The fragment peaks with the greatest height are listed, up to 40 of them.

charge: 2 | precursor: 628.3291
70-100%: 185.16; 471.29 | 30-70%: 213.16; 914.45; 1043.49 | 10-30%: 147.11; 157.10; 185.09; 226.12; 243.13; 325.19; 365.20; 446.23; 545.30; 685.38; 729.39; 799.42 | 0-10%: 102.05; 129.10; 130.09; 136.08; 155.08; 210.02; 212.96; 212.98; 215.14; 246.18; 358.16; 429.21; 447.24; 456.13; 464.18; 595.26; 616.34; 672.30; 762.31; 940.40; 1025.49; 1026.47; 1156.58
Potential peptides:
1) VLEDNS[Formyl]VPQVK (prob. 90%)
Modifications: formylation on S6; Elemental formula: C54H90N14O20; Theoretical neutral mass: 1254.6456 Da; Error: -1.5 ppm; Share of listed intensity explained: 70%; Bonds covered: 8 of 10; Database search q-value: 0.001; Organism: Mus musculus
Annotation: immonium E at 102.05, y1-H2O at 129.10, y1-NH3 at 130.09, y1 at 147.11, a2 at 185.16, b2 at 213.16, internal LE-CO at 215.14, internal PQ at 226.12, internal LE at 243.13, y2 at 246.18, internal VPQ at 325.19, internal LED at 358.16, y4 at 471.29, y6 at 685.38, y7 at 799.42, y8 at 914.45, y9-H2O at 1025.49, y9-NH3 at 1026.47, y9 at 1043.49, y10 at 1156.58

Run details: Organisms in this study: Mus musculus and Rattus norvegicus. The sample: material: brain plasma membrane-enriched fraction; genotype: TRPC1 knockout; treatment: affinity purification with anti-TRPC1 antibodies (1A+1B); extract: solubilised in ComplexioLyte CL-91. Cleaved with trypsin.